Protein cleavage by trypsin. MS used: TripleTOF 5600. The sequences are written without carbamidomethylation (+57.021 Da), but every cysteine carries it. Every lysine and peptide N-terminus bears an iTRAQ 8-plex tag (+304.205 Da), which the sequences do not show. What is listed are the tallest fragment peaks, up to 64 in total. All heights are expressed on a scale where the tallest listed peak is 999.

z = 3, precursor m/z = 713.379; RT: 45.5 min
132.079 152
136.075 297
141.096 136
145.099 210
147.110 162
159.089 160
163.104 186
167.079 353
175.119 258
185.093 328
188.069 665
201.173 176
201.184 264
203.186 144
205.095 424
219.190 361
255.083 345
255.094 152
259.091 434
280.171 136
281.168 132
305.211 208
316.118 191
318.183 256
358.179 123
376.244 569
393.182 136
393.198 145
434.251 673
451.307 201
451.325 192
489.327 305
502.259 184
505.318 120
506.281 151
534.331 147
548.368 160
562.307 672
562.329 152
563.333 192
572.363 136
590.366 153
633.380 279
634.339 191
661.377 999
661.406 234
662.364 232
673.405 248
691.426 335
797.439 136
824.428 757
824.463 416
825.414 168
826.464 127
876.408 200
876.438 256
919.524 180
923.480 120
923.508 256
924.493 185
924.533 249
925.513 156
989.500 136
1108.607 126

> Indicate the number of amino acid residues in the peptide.
Number of residues: 16.

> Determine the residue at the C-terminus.
Residue: arginine (R).

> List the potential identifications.
AITTIDTEINQQLSMR [99%]

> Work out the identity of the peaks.
175.119 (y1), 305.211 (intact tag), 376.244 (b1), 393.198 (y3), 489.327 (b2), 506.281 (y4), 572.363 (b3-18), 634.339 (y5), 673.405 (b4-18), 691.426 (b4), 825.414 (y14^2+), 876.438 (y7), 919.524 (b6), 989.500 (y8)

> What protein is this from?
CCR4-NOT transcription complex subunit (Ahy_A02g009473, A0A445EHC9), residues 1445 to 1460 (other genes whose proteins hold it: 1).

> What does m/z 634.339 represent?
m/z 634.339 is identified as y5, representing the last 5 residues (QLSMR), charge 1+.

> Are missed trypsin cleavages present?
Zero missed sites.

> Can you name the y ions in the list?
y1, y3, y4, y5, y7, y8 and y14.